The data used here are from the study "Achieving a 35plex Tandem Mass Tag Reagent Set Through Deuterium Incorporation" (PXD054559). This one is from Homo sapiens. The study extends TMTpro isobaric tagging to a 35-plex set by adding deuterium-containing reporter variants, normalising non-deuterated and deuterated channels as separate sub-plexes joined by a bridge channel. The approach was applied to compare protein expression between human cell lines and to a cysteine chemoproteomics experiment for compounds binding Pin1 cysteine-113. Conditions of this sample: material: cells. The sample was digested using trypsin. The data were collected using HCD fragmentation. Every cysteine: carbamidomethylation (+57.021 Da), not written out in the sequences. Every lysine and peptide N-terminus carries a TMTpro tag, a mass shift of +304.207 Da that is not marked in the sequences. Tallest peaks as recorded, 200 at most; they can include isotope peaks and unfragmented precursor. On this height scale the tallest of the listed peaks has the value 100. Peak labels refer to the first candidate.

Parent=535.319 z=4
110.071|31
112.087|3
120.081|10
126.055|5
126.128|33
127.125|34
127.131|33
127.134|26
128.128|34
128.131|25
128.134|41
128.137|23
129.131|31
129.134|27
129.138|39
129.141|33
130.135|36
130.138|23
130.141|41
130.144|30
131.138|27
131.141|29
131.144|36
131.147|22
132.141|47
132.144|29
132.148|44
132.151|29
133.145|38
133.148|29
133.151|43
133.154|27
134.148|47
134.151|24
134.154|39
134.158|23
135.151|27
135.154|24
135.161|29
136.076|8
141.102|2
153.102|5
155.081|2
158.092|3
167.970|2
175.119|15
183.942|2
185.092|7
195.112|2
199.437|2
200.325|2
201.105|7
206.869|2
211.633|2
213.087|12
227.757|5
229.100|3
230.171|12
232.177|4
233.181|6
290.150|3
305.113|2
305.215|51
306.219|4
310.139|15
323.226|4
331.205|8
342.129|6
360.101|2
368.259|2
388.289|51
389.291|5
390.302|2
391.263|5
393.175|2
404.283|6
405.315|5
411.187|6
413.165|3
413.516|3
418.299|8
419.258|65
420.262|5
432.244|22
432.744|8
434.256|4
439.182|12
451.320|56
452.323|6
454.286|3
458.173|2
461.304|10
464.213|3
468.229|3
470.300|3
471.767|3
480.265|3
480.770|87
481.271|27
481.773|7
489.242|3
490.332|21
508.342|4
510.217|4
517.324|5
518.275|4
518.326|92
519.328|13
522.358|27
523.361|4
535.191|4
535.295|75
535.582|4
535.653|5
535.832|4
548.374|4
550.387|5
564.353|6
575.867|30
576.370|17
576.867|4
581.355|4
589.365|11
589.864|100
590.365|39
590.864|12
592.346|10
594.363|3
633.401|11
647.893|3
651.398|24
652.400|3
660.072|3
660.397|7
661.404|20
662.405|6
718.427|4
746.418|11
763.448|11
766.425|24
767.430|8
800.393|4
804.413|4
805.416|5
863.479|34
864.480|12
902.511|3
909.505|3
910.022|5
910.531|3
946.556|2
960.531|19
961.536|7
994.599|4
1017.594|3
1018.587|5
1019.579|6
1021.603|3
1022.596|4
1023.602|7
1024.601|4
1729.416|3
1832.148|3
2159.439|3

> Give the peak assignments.
451.320 y1 +K, 522.358 y2 +A, 651.398 y3 +E, 766.425 y4 +D, 863.479 y5 +P, 432.244 y5++, 960.531 y6 +P, 480.770 y6++, 419.258 b1 +N, 518.326 b2 +V, 746.418 b4 +PM, 589.864 b5++ +K, 471.767 y6-H2O++, 581.355 b5-NH3++, 391.263 a1, 490.332 a2, 718.427 a4, 185.092 PD-CO internal, 195.112 PP internal, 201.105 PM-CO internal, 213.087 PD internal, 229.100 PM internal, 310.139 PPD internal, 342.129 PDE internal, 413.165 PDEA internal, 439.182 PPDE internal, 510.217 PPDEA internal, 564.353 MK internal, 661.404 PMK internal, 305.215 cleaved tag, 126.128 tag reporter, 127.125 tag reporter, 127.131 tag reporter, 127.134 tag reporter, 128.128 tag reporter, 128.131 tag reporter, 128.134 tag reporter, 128.137 tag reporter, 129.131 tag reporter, 129.134 tag reporter, 129.138 tag reporter, 129.141 tag reporter, 130.135 tag reporter, 130.138 tag reporter, 130.141 tag reporter, 130.144 tag reporter, 131.138 tag reporter, 131.141 tag reporter, 131.144 tag reporter, 131.147 tag reporter, 132.141 tag reporter, 132.144 tag reporter, 132.148 tag reporter, 132.151 tag reporter, 133.145 tag reporter, 133.148 tag reporter, 133.151 tag reporter, 133.154 tag reporter, 134.148 tag reporter, 134.151 tag reporter, 134.154 tag reporter, 134.158 tag reporter, 135.151 tag reporter, 135.154 tag reporter, 135.161 tag reporter, 306.219 cleaved tag iso1, 420.262 b1 iso1, 432.744 y5++ iso1, 452.323 y1 iso1, 481.271 y6++ iso1, 481.773 y6++ iso2, 519.328 b2 iso1, 523.361 y2 iso1, 590.365 b5++ iso1, 590.864 b5++ iso2, 652.400 y3 iso1, 662.405 PMK internal iso1, 767.430 y4 iso1, 864.480 y5 iso1, 961.536 y6 iso1

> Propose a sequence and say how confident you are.
NVPMKPPDEAK
Estimated confidence: 0.99